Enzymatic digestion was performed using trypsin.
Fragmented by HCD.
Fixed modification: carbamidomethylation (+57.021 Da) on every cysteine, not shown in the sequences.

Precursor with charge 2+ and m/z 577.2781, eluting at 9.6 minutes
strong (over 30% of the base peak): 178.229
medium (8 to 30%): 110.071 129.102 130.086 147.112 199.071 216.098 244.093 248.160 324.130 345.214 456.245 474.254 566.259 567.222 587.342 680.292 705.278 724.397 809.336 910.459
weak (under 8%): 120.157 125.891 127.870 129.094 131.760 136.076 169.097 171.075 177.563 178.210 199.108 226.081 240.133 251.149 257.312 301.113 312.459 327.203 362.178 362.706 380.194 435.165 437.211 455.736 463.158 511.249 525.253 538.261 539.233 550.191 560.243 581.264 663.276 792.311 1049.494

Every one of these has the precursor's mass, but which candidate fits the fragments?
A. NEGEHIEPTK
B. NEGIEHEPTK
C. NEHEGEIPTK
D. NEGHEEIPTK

Candidate A. The number of matched b and y ions is 14 for A, 10 for B, 9 for C and 10 for D.

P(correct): 99%
Identified fragments:
y1: 147.112
y2: 248.160
y3: 345.214
y4: 474.254
y5: 587.342
y6: 724.397
y6²⁺: 362.706
y8: 910.459
y8²⁺: 455.736
b2: 244.093
b3: 301.113
b5: 567.222
b6: 680.292
b7: 809.336
y1-H2O: 129.102
y1-NH3: 130.086
y3-H2O: 327.203
y4-H2O: 456.245
y9-H2O²⁺: 511.249
b2-H2O: 226.081
b5-NH3: 550.191
b6-NH3: 663.276
b7-NH3: 792.311
a2: 216.098
PT internal: 199.108
HI internal: 251.149
GEH internal: 324.130
EHI internal: 380.194
GEHI internal: 437.211
immonium H: 110.071